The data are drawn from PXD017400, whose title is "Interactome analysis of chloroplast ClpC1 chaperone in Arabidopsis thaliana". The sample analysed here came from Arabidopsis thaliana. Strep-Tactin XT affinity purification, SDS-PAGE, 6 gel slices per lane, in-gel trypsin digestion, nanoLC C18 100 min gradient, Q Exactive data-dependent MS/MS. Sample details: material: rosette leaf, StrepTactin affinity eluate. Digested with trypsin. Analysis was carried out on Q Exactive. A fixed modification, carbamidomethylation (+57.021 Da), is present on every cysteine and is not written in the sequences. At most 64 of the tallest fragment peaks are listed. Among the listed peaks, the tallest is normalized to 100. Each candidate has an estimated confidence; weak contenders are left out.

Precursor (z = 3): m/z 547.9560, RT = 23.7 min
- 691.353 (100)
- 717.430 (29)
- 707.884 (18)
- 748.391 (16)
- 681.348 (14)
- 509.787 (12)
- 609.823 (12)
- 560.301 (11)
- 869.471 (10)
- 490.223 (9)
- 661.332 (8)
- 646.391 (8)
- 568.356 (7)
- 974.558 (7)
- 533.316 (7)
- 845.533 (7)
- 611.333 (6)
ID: FIYDEEKALEKTR
Confidence: 0.99
PTMs: none | Elemental formula: C74H116N18O24 | Calculated mass: 1640.8410 Da | Explained intensity: 61% | Bonds covered: 6 of 12 | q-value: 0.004 | Measured neutral mass: 1640.846 Da | Order taken from the database: F1-I2, D4-E5, L9-R13
Assigned peaks:
- 691.353 (100) <y11++>
- 717.430 (29) <y6>
- 707.884 (18) <?>
- 748.391 (16) <?>
- 681.348 (14) <?>
- 509.787 (12) <?>
- 609.823 (12) <y10++>
- 560.301 (11) <?>
- 869.471 (10) <?>
- 490.223 (9) <b8-NH3++>
- 661.332 (8) <?>
- 646.391 (8) <y5>
- 568.356 (7) <?>
- 974.558 (7) <y8>
- 533.316 (7) <?>
- 845.533 (7) <y7>
- 611.333 (6) <?>